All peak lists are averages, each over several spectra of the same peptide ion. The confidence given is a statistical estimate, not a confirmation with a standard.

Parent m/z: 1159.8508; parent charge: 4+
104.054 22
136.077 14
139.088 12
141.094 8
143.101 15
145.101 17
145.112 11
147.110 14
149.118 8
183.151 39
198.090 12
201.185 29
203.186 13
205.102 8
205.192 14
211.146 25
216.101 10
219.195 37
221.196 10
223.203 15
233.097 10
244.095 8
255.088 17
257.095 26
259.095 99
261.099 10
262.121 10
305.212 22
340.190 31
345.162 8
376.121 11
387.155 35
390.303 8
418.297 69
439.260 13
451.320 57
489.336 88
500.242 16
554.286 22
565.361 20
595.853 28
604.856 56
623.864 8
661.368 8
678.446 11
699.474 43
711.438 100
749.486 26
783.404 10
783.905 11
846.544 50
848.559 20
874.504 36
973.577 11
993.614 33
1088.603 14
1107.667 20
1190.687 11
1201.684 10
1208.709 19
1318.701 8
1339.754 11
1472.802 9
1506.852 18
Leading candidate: [iTRAQ8plex]-IAPIFFNTMEDAGALPIEVDVSNLNMGDVIDVYPYK[iTRAQ8plex]G, strong
Chemical formula: C197[13C]14H327N47[15N]2O63S2
Calculated mass: 4635.3742 Da
Matched intensity: 34%
Backbone bonds with an ion: 9 of 36
Protein match: Aconitate hydratase B (acnB, P36683)
Organism: Escherichia coli
Order not fixed by the main ion series: P3-I4, E10-G27, D28-G37
Ions assigned: [(104.054, "M immonium"), (136.077, "Y immonium"), (244.095, "int DAG"), (305.212, "intact tag"), (340.190, "int PIE"), (376.121, "int MED"), (390.303, "a1"), (418.297, "b1"), (439.260, "int PIEV"), (489.336, "b2"), (554.286, "int PIEVD"), (699.474, "b4"), (846.544, "b5"), (993.614, "b6"), (1107.667, "b7"), (1190.687, "b8-H2O"), (1208.709, "b8"), (1339.754, "b9"), (1472.802, "y10")]

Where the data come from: The origin of the sample is Escherichia coli. The experiment used HCD for fragmentation.